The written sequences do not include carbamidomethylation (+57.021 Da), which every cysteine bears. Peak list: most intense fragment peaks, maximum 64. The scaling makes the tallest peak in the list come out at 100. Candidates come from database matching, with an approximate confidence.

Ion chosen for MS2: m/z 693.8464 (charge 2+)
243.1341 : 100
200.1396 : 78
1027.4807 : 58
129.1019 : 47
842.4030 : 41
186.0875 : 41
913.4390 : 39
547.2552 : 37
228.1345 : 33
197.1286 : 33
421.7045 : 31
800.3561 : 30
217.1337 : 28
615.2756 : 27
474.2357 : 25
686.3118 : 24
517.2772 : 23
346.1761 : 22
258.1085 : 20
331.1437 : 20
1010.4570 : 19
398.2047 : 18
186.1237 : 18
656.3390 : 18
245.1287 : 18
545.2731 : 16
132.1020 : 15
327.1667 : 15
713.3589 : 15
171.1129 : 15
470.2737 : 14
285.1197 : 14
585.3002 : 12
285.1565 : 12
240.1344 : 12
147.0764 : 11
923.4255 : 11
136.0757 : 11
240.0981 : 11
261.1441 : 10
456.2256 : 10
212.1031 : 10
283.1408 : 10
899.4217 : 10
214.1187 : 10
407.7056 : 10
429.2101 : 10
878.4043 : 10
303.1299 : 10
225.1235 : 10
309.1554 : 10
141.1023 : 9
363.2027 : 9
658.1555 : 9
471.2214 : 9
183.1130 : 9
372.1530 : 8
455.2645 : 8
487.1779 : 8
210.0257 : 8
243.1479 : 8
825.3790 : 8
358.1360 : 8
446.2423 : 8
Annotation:
  132.1020 y1 +L
  261.1441 y2 +E
  228.1345 b2 +NI
  470.2737 b4 +KN
  585.3002 b5 +D
  656.3390 b6 +A
  713.3589 b7 +G
  842.4030 b8 +E
  421.7045 b8^2
  913.4390 b9 +A
  1027.4807 b10 +N
  243.1341 y2-H2O
  825.3790 b8-NH3
  1010.4570 b10-NH3
  200.1396 a2
  240.0981 internal-AGE-H2O
  258.1085 internal-AGE
  285.1565 internal-ANV
  358.1360 internal-NDAG
  372.1530 internal-GEAN
  429.2101 internal-KNDA
Sequences that fit:
- NIKNDAGEANVEL | very strong, 99%
Share of listed intensity explained: 44%; Bonds covered: 10 of 12; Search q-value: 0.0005; From protein: Disorganized muscle protein 1 (dim-1, Q18066); Precursor neutral mass: 1385.678 Da; Specificity: one end was not made by the enzyme

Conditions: The sample was taken from Caenorhabditis elegans. Experimental condition: strain: syp-4::ha(ie29); gfp::cosa-1(meIs8); genotype: HA-tagged SYP-4, GFP-tagged COSA-1; material: meiotic nuclei from germline; time: young adult (48 hours after L1); medium: peptone-enriched nematode growth medium with E. coli OP50; treatment: bait: anti-HA antibody (SYP-4::HA); extract: anti-HA immunoprecipitation, in-gel digestion. Proteolysis was carried out with chymotrypsin.